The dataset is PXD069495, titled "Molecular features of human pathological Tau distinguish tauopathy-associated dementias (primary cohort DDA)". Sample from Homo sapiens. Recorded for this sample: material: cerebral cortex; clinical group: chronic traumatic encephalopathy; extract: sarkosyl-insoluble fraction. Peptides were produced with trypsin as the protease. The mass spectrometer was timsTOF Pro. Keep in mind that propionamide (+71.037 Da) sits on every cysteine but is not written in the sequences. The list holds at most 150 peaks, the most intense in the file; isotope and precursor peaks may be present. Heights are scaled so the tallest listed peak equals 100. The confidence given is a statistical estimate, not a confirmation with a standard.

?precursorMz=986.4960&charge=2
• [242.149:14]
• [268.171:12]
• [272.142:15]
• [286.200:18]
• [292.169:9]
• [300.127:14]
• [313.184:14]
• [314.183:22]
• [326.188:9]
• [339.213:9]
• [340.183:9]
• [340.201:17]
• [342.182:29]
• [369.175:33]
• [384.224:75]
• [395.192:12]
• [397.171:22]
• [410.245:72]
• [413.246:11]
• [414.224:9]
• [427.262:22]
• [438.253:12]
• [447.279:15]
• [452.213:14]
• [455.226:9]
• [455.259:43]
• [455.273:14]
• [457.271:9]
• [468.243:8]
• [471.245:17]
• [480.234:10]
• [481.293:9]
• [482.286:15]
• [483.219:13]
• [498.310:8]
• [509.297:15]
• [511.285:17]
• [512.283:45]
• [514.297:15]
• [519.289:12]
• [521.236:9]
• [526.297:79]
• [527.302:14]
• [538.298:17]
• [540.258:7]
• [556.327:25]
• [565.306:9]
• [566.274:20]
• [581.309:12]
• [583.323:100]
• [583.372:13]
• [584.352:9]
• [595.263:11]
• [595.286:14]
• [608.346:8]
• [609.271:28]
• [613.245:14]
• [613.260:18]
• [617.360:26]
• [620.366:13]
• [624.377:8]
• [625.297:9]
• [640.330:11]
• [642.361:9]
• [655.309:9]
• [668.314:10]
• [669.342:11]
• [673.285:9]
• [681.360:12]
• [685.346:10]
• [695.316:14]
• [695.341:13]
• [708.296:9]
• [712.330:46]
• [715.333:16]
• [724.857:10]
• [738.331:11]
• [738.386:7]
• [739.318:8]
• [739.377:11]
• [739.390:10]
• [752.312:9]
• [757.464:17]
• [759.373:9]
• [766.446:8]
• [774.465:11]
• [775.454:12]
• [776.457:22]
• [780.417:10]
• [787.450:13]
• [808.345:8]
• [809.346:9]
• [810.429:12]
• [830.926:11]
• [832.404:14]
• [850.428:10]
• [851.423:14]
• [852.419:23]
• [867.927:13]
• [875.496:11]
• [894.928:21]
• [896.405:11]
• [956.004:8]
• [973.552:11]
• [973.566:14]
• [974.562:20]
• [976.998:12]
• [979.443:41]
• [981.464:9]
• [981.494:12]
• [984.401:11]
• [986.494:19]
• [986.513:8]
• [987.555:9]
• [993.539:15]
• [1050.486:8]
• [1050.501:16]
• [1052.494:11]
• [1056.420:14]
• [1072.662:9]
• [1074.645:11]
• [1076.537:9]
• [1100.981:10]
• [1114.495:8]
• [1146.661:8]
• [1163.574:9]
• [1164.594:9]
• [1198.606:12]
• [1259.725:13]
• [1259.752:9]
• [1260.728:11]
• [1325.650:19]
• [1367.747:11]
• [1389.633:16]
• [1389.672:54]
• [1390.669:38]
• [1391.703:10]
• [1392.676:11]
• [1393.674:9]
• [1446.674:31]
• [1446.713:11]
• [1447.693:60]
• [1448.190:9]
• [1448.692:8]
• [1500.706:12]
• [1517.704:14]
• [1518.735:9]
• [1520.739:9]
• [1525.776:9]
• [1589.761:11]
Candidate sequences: {"ALGAAAAGPELAELQEM(+15.99)WK": 0.99}
Modifications: oxidation on M17
Elemental formula: C87H138N22O28S
Calculated monoisotopic mass: 1970.9772 Da
Mass error: +0.1 ppm
Matched intensity: 29%
Backbone bonds with an ion: 12 of 18
Fragment matches:
b3: 242.149
b4: 313.184
b5: 384.224
b6: 455.259
y3: 480.234
b7: 526.297
b7+i: 527.302
b8-H2O: 565.306
b8: 583.323
y4: 609.271
y11^2: 695.341
y12-NH3^2: 715.333
y13^2: 759.373
y6-H2O: 832.404
y6: 850.428
y7: 979.443
precursor^2: 986.494
b12: 993.539
y8: 1050.501
y9: 1163.574
y11: 1389.672
y11+i: 1390.669
y12: 1446.674
y13-NH3: 1500.706
y13: 1517.704